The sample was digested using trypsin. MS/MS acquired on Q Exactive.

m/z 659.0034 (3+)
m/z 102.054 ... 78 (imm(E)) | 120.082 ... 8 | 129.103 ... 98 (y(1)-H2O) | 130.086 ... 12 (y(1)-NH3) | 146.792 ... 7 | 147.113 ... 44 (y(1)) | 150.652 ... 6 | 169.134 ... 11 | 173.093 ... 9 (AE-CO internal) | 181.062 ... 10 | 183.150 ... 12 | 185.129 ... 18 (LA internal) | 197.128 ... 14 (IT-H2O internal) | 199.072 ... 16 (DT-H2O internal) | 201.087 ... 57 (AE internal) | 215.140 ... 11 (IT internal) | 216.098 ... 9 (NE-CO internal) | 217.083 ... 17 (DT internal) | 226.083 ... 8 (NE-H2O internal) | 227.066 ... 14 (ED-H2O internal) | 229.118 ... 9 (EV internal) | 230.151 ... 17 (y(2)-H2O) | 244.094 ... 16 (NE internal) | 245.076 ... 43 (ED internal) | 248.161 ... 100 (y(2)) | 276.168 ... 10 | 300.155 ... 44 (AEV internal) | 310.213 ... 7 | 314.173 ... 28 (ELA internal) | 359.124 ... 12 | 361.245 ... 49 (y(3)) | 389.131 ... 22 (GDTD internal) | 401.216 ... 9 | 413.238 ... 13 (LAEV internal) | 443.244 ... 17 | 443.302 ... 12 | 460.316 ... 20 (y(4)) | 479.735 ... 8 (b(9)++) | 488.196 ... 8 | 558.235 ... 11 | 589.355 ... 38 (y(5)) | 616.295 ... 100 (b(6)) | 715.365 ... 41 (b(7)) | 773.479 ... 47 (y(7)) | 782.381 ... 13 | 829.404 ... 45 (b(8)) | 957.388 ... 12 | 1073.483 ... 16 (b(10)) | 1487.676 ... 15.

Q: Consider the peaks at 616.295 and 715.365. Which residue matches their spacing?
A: The gap equals 99.070 and corresponds to valine (V), which has a residue mass of 99.068.

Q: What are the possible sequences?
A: KVGDTDVNEDELAEVITK
Reliability: near certain